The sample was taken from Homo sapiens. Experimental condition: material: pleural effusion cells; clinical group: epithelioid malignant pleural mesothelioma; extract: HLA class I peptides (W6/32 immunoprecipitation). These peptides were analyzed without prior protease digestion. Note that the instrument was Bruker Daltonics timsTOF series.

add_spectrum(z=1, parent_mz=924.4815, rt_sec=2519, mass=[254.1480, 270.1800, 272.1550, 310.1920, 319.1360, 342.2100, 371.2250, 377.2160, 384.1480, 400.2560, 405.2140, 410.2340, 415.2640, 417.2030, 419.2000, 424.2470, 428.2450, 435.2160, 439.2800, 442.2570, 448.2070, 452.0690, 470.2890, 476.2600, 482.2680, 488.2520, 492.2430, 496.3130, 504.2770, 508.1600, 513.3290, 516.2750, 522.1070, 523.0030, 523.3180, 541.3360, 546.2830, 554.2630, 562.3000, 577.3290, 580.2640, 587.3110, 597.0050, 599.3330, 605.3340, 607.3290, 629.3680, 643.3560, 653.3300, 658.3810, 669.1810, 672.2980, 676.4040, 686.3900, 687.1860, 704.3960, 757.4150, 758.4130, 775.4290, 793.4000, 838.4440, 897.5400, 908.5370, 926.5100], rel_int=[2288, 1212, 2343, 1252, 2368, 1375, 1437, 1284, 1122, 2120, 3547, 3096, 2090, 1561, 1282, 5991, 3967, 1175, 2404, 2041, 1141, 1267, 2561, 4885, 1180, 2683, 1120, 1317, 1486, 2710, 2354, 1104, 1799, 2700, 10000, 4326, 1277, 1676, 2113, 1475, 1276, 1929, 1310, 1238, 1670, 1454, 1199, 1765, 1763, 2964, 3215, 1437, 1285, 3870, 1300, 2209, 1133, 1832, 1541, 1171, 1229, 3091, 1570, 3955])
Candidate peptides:
1. TVAVGLYAM (0.99)
Mass error: -4.8 ppm
Matched intensity: 35%
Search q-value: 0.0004
From protein: Heme oxygenase 1 (HMOX1, P09601)
Position in protein: 280-288
Measured neutral mass: 923.474 Da
Annotation: 523.32 b6-H2O, 541.34 b6, 428.25 b5, 686.39 b7-H2O, 405.21 internal GLYA, 410.23 b5-H2O, 513.33 a6, 272.16 b3, 704.40 b7, 400.26 a5, 653.33 y6, 554.26 y5, 775.43 b8, 371.23 b4, 676.40 a7, 270.18 internal VAV, 757.42 b8-H2O, 384.15 y3